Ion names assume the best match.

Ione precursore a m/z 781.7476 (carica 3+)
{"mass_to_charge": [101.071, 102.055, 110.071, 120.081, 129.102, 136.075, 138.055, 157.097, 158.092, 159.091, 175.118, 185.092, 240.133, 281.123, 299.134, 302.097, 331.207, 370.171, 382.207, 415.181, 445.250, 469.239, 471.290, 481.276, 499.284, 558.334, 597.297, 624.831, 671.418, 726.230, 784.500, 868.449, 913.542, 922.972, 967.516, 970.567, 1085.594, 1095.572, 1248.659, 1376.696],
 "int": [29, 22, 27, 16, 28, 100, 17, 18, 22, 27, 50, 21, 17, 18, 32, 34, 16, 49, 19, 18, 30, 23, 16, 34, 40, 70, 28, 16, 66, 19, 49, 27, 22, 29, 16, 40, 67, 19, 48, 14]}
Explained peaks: 175.118 [y1]; 331.207 [y3]; 445.250 [y4]; 558.334 [y5]; 671.418 [y6]; 784.500 [y7]; 913.542 [y8]; 970.567 [y9]; 1085.594 [y10]; 1248.659 [y11]; 624.831 [y11^2+]; 1376.696 [y12]; 922.972 [y17^2+]; 157.097 [b2]; 499.284 [b6]; 868.449 [b10]; 967.516 [b11]; 1095.572 [b12]; 158.092 [y1-17]; 240.133 [b3-18]; 481.276 [b6-18]; 129.102 [a2]; 471.290 [a6]; 185.092 [int PS]; 281.123 [int PSN-18]; 299.134 [int PSN]; 302.097 [int DGE]; 370.171 [int PSNA]; 415.181 [int DGEL]; 469.239 [int PSNAV]; 597.297 [int PSNAVQ]; 101.071 [immonium Q]; 102.055 [immonium E]; 136.075 [immonium Y]
Best match: VGTAGLPSNAVQYDGELIINGVR
Certainty: confident, 99%
Modifications: none | Precursor mass error: -0.9 ppm | Share of listed intensity explained: 90% | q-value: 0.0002 | Neutral mass: 2342.221 Da | Residues the ladder does not order: V1-G2, T3-L6, P7-A10, G21-V22

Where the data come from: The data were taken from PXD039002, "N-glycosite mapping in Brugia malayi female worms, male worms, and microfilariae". Organism(s): Brugia malayi. Experimental condition: material: whole worms; time: adult male; treatment: PNGase F deglycosylation in 18O water; extract: total tryptic peptides (no enrichment). Enzyme: trypsin. The measurements were made on Q Exactive.